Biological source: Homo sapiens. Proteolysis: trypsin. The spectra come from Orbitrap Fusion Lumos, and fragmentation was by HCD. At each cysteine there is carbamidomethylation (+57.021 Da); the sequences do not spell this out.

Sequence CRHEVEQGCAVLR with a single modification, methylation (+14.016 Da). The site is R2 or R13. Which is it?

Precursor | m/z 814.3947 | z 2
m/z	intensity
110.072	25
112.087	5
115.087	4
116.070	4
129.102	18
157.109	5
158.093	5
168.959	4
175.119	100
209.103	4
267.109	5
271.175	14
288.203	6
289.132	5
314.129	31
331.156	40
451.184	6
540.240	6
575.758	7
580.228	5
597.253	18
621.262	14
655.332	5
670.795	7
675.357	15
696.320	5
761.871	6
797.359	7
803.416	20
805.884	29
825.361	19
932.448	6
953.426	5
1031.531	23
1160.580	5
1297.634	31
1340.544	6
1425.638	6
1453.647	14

The ions y1 at 175.119, b2 at 331.156 and y11 at 1297.634 fit R2 and not R13. The position is R2, as in CR(me)HEVEQGCAVLR.

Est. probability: 0.90
Explained peaks:
175.119,y1
288.203,y2
675.357,y6
803.416,y7
932.448,y8
1031.531,y9
1160.580,y10
1297.634,y11
331.156,b2
597.253,b4
696.320,b5
825.361,b6
953.426,b7
621.262,b10++
670.795,b11++
1453.647,b12
157.109,y1-H2O
158.093,y1-NH3
271.175,y2-NH3
314.129,b2-NH3
451.184,b3-NH3
580.228,b4-NH3
805.884,precursor-NH3++
267.109,internal HE
110.072,imm(H)
112.087,imm(R-NH3)